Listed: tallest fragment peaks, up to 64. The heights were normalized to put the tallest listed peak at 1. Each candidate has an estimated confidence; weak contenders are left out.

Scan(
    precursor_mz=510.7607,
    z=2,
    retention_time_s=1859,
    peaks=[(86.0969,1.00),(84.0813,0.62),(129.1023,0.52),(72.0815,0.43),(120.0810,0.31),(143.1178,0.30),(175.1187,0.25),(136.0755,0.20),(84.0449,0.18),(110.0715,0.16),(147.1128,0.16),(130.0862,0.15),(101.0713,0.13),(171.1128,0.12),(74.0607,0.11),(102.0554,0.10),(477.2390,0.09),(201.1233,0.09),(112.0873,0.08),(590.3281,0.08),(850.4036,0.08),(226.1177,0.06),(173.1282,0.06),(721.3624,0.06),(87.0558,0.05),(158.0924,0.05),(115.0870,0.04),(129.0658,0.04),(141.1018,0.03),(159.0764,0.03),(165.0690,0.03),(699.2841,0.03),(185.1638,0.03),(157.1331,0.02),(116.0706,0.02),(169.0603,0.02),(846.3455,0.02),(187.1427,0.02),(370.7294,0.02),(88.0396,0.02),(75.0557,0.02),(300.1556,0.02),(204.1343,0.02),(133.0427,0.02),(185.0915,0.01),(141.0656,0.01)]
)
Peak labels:
ion	m/z
y(1)	175.1187
y(4)	477.2390
y(5)	590.3281
y(6)	721.3624
y(7)	850.4036
b(2)	171.1128
b(3)	300.1556
y(1)-NH3	158.0924
a(2)	143.1178
int LS-CO	173.1282
int LS	201.1233
V immonium	72.0815
T immonium	74.0607
E-H2O immonium	84.0449
L/I immonium	86.0969
N immonium	87.0558
E immonium	102.0554
R-NH3 immonium	112.0873
Peptide: AVEMLSNTR (99%)
Molecular formula: C41H73N13O15S
Theoretical neutral mass: 1019.5070 Da
Precursor error: -0.1 ppm
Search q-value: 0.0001
Residues whose order the peaks leave open: A1-V2, S6-T8

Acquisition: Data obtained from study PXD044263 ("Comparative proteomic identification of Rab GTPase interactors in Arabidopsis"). Source species: Arabidopsis thaliana. Sample details: strain: Col-0; material: roots; treatment: naphthyl acetic acid; dose: 5 µM; time: 3 days after treatment (17 days growth); medium: 0.3x Murashige and Skoog, 1% sucrose, liquid; extract: anti-GFP co-immunoprecipitation of crosslinked microsomes. The protein sample was treated with trypsin for digestion. Acquired on Q Exactive.